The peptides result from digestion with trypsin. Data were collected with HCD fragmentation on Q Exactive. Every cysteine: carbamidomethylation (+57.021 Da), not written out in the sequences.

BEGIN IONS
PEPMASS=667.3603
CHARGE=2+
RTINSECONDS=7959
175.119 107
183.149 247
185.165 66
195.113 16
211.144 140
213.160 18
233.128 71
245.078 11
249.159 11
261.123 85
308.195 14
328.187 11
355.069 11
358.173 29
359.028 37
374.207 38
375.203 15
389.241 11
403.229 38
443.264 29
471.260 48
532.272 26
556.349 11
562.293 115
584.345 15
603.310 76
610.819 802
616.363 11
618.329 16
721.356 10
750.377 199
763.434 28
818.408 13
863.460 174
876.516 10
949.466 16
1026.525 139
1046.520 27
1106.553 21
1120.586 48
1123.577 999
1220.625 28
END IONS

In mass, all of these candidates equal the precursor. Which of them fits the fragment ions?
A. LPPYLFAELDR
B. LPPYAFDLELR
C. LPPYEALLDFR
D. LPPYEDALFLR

It's A: LPPYLFAELDR. How many b and y ions does each candidate match? 15 for A, 11 for B, 10 for C and 11 for D.

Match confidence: 99%
Matched peaks:
* 1123.577 = y9
* 610.819 = y10²⁺
* 183.149 = a2
* 750.377 = y6
* 863.460 = y7
* 211.144 = b2
* 1026.525 = y8
* 562.293 = y9²⁺
* 175.119 = y1
* 261.123 = internal-PY
* 603.310 = y5
* 233.128 = internal-PY-CO
* 471.260 = b4
* 374.207 = internal-PYL
* 403.229 = y3
* 443.264 = a4
* 1220.625 = y10
* 532.272 = y4
* 1106.553 = y9-NH3
* 195.113 = internal-PP
* 618.329 = internal-PPYLF
* 584.345 = b5
* 308.195 = b3
* 556.349 = a5
* 721.356 = internal-PYLFAE